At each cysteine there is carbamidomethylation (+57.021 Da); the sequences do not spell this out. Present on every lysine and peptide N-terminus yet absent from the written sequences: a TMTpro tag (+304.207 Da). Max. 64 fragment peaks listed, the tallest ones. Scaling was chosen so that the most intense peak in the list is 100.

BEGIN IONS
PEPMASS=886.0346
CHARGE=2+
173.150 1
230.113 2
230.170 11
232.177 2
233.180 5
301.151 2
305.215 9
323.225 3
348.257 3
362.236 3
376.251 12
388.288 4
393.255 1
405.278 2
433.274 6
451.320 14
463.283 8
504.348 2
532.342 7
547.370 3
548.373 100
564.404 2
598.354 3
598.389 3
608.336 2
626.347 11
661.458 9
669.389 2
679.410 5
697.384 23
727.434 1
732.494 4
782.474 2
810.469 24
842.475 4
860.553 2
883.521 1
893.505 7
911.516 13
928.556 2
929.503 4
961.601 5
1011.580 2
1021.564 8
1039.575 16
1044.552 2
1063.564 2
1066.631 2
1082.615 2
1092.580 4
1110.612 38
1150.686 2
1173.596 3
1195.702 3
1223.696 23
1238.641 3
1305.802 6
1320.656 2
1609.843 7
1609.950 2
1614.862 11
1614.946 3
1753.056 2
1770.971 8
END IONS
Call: ASYALTQAIPK (0.99)
Molecular formula: C69[13C]14H137N15[15N]4O22
Calculated mass: 1770.0537 Da
Precursor mass error: +0.6 ppm
Matched intensity: 73%
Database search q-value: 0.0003
Species: Python bivittatus
Neutral mass: 1770.055 Da
Residues the ladder does not order: none
What each peak is: 230.113 internal TQ, 301.151 internal TQA, 305.215 cleaved tag, 348.257 a1, 376.251 b1, 451.320 y1, 463.283 b2, 548.373 y2, 598.354 a3, 608.336 b3-H2O, 626.347 b3, 661.458 y3, 669.389 a4, 697.384 b4, 732.494 y4, 782.474 a5, 810.469 b5, 860.553 y5, 883.521 a6, 893.505 b6-H2O, 911.516 b6, 961.601 y6, 1011.580 a7, 1021.564 b7-H2O, 1039.575 b7, 1082.615 a8, 1110.612 b8, 1195.702 a9, 1223.696 b9

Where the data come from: The sample material stems from Python bivittatus. Sample details: material: heart ventricle tissue; mixed: pooled feeding timepoints (TMT multiplex). Protein digestion was performed with trypsin. Instrument used: Q Exactive HF-X. The peak lists were processed by MaxQuant, which moves fragments of known charge to their 1+ m/z.